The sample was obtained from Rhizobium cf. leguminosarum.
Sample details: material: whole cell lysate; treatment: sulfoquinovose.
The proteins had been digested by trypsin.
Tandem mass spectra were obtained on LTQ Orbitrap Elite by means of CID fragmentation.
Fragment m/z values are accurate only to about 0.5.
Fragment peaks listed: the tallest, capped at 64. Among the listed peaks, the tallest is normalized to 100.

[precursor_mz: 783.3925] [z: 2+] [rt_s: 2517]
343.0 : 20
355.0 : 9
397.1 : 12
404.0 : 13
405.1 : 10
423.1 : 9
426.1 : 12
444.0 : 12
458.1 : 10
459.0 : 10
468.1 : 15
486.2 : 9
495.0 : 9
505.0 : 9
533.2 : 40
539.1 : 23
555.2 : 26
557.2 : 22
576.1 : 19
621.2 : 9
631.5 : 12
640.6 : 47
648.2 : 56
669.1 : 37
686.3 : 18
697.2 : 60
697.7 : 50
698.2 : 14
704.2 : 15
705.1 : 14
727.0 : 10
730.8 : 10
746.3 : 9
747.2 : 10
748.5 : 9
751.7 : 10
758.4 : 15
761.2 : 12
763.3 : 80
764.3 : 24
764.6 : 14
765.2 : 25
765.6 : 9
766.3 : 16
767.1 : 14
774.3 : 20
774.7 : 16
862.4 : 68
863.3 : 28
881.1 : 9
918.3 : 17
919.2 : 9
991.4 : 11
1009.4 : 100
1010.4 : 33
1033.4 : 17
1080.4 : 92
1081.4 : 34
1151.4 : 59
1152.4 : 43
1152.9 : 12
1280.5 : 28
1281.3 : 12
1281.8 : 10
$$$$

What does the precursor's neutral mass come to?
That works out to 1564.770 Da: (m/z − 1.00728) × 2.

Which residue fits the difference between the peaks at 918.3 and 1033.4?
Subtraction gives 115.1, which matches the residue mass of aspartate (D) (115.0).

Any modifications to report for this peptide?
No modifications to list.

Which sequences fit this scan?
TAIEAAFVDDETRK
Estimated confidence: secure
Lower-ranked matches: none

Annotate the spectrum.
397.1	b(4)-H2O
404.0	y(3)
458.1	a(5)
468.1	b(5)-H2O
486.2	b(5)
533.2	y(4)
539.1	b(6)-H2O
557.2	b(6)
576.1	y(10)²⁺
640.6	y(11)²⁺
648.2	y(5)
686.3	b(7)-H2O
697.2	y(12)²⁺
704.2	b(7)
746.3	y(6)-NH3
763.3	y(6)
764.3	y(6) iso1
774.3	p-H2O²⁺
862.4	y(7)
863.3	y(7) iso1
918.3	b(9)
919.2	b(9) iso1
1009.4	y(8)
1010.4	y(8) iso1
1033.4	b(10)
1080.4	y(9)
1081.4	y(9) iso1
1151.4	y(10)
1152.4	y(10) iso1
1280.5	y(11)
1281.3	y(11) iso1